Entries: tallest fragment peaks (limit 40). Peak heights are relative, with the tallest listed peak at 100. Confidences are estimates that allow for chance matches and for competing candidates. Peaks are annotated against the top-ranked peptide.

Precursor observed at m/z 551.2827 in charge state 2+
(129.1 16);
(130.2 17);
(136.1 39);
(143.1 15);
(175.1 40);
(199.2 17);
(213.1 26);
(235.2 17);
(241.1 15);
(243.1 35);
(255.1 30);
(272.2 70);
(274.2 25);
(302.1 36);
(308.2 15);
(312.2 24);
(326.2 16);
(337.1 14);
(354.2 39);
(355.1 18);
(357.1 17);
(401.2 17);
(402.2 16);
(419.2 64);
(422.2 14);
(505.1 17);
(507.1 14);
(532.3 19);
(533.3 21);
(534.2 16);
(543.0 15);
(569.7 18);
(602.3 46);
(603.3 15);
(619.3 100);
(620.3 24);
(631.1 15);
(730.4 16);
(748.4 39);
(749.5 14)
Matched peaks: 175.1: y1 | 272.2: y2 | 419.2: y3 | 532.3: y4 | 619.3: y5 | 748.4: y6 | 241.1: b2 | 354.2: b3 | 255.1: y2-NH3 | 401.2: y3-H2O | 730.4: y6-H2O | 337.1: b3-NH3 | 213.1: a2 | 326.2: a3 | 620.3: y5 M+1 | 749.5: y6 M+1
Candidate: (-nh3)-QELESLFPR
Probability: 0.99
Modified residues: ammonia loss on the N-terminus; Formula: C50H76N12O16; Monoisotopic mass: 1100.5502 Da; Explained intensity: 52%; Backbone bonds with an ion: 7 of 8; Observed mass: 1100.551 Da; Stretches of unproven order: Q1-E2

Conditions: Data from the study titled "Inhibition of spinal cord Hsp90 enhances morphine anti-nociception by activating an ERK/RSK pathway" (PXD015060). The sample comes from Mus musculus. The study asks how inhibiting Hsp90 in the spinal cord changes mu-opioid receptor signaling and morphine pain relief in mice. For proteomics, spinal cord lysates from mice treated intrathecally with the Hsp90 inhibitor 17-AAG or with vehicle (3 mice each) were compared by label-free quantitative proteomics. Sample details: material: spinal cord lysate; extract: SDS-PAGE gel slice, in-gel trypsin digest. The data come from Orbitrap Fusion Lumos. Fragment m/z values are accurate only to about 0.5.